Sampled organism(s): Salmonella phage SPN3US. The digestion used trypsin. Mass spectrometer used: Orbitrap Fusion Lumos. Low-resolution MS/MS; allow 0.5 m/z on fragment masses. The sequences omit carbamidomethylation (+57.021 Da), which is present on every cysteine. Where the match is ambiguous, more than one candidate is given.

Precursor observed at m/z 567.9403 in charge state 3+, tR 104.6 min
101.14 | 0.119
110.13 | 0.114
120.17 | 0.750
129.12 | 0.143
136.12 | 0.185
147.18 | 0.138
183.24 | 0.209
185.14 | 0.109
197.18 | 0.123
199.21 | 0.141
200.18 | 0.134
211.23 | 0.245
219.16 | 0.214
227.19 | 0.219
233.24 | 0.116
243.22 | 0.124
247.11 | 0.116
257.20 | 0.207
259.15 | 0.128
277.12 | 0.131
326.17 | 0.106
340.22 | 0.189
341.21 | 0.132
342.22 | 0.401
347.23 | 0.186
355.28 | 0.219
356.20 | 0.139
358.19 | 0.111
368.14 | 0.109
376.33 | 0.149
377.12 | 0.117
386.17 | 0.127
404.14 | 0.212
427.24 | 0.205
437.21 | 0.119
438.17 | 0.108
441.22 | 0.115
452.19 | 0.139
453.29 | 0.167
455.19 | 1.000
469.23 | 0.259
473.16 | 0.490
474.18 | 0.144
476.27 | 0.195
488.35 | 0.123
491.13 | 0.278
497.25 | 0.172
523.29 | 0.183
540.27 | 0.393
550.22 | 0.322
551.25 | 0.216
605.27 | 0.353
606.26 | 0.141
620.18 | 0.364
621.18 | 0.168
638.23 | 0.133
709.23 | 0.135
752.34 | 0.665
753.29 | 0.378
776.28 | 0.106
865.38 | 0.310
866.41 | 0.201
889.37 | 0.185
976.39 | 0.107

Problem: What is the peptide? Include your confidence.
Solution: [Acetyl]-MTESFAQLFEESLK - 0.99

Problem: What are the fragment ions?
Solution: 120.17: immonium F | 147.18: y1+ | 247.11: a2+ | 347.23: y3+ | 404.14: b3+ | 473.16: b4-H2O+ | 474.18: b4-H2O+ 13C | 476.27: y4+ | 491.13: b4+ | 497.25: y8++ | 540.27: b9-H2O++ | 605.27: y5+ | 620.18: b5-H2O+ | 621.18: b5-H2O+ 13C | 638.23: b5+ | 709.23: b6+ | 752.34: y6+ | 753.29: y6+ 13C | 865.38: y7+ | 866.41: y7+ 13C

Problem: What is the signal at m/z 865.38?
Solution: m/z 865.38 is identified as y7+, representing the last 7 residues (LFEESLK), charge 1+.

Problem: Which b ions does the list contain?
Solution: b3, b4, b5 and b6.

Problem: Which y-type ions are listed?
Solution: y1, y3, y4, y5, y6, y7 and y8.